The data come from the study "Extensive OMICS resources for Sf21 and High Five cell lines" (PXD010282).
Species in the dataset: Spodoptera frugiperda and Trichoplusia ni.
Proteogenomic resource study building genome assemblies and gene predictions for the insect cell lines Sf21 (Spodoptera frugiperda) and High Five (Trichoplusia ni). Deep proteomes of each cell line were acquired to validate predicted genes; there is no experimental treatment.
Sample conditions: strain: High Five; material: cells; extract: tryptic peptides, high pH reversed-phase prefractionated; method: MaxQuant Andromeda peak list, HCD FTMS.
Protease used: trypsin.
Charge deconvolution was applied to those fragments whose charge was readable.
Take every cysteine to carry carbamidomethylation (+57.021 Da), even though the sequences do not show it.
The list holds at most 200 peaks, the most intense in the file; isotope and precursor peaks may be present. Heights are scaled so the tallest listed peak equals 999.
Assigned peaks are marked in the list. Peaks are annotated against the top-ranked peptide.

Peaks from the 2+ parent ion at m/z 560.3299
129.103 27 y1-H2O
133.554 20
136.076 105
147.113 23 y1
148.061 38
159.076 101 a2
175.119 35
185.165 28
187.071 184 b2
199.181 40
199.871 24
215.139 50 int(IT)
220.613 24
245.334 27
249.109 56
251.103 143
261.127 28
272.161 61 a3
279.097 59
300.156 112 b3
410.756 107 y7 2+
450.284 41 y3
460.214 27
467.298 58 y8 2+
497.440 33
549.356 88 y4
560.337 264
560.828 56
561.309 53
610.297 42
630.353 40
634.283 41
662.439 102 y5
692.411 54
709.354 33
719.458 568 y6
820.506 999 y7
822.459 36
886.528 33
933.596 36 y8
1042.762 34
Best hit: DAITGLVFRK
Certainty: very strong, 99%
Runners-up: none
Error: +0.4 ppm
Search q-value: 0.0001